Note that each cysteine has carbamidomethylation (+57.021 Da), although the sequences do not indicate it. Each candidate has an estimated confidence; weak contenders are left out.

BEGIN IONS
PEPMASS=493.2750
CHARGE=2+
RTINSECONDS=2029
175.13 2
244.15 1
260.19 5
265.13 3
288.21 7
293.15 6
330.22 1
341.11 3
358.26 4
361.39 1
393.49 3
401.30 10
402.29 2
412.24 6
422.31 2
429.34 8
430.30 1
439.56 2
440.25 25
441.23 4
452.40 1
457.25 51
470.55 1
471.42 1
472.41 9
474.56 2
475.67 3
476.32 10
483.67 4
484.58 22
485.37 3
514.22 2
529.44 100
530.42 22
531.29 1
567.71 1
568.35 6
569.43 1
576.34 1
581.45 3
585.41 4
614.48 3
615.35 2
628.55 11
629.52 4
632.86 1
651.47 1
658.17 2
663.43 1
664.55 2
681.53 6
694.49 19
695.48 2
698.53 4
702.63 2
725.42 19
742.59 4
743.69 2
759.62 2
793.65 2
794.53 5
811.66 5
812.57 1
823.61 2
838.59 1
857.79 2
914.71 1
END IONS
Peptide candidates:
1. AGDNVGALLR | high
PTMs: none
Elemental formula: C41H72N14O14
Calculated mass: 984.5352 Da
Precursor mass error: +0.2 ppm
Cleavages seen: 7 of 9
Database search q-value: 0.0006
From protein: Elongation factor Tu (tuf, Q6MU81)
Termini: one end was not made by the enzyme
Peak identities: 175.13 -> y1, 288.21 -> y2, 401.30 -> y3, 472.41 -> y4, 529.44 -> y5, 628.55 -> y6, 742.59 -> y7, 358.26 -> b4, 457.25 -> b5, 585.41 -> b7, 698.53 -> b8, 811.66 -> b9, 341.11 -> b4-NH3, 440.25 -> b5-NH3, 568.35 -> b7-NH3, 681.53 -> b8-NH3, 794.53 -> b9-NH3, 429.34 -> y8++ or a5, 484.58 -> precursor-H2O++, 402.29 -> y3 13C, 441.23 -> b5-NH3 13C, 530.42 -> y5 13C, 569.43 -> b7-NH3 13C, 629.52 -> y6 13C, 743.69 -> y7 13C, 812.57 -> b9 13C

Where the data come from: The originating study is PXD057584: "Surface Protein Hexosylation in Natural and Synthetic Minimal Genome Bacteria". Species in the dataset: Mycoplasmoides genitalium G37 and Mycoplasma mycoides subsp. capri str. GM12. Cleavage enzyme: trypsin. Instrument | LTQ Orbitrap Velos Pro. Fragment tolerance: 0.5 m/z.